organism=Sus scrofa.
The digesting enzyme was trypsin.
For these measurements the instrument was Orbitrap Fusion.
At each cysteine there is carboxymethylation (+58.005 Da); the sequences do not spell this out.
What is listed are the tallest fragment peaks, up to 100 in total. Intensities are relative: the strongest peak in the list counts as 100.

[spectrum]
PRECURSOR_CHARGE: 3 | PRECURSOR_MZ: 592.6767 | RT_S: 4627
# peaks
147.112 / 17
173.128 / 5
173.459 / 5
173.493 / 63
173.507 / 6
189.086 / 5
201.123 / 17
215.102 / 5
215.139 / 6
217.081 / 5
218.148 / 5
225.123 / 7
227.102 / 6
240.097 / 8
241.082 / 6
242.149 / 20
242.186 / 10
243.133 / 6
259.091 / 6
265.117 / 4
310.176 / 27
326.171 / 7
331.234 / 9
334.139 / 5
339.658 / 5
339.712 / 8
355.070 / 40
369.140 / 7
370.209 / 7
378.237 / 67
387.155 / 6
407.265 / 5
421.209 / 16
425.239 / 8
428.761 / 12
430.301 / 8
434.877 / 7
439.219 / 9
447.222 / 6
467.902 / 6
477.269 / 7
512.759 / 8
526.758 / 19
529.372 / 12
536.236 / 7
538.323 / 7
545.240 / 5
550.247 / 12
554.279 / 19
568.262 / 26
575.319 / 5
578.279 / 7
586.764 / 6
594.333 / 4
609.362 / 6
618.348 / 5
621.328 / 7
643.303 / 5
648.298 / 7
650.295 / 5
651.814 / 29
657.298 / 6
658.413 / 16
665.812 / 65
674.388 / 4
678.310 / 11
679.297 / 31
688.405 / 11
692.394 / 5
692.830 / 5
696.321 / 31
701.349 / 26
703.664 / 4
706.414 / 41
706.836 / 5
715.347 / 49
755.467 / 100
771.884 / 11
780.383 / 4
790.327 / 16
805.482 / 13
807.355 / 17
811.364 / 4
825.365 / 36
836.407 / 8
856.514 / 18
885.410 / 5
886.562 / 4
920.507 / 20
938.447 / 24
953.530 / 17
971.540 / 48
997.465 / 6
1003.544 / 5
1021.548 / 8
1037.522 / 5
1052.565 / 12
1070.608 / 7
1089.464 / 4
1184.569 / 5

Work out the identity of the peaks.
mz,ion
147.112,y1 +K
218.148,y2 +A
331.234,y3 +L
430.301,y4 +V
529.372,y5 +V
658.413,y6 +E
755.467,y7 +P
378.237,y7++
856.514,y8 +T
428.761,y8++
971.540,y9 +D
1070.608,y10 +V
242.186,b2 +LK
706.414,b6
805.482,b7 +V
920.507,b8 +D
1021.548,b9 +T
201.123,y2-NH3
953.530,y9-H2O
477.269,y9-H2O++
575.319,b5-H2O
688.405,b6-H2O
1003.544,b9-H2O
326.171,int. PEV
425.239,int. PEVV
538.323,int. PEVVL
609.362,int. PEVVLA

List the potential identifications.
1. LKYTSIVDTPEVVLAK (99%)

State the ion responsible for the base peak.
The peak at m/z 755.467 is y7: the last 7 residues (PEVVLAK), charge 1+.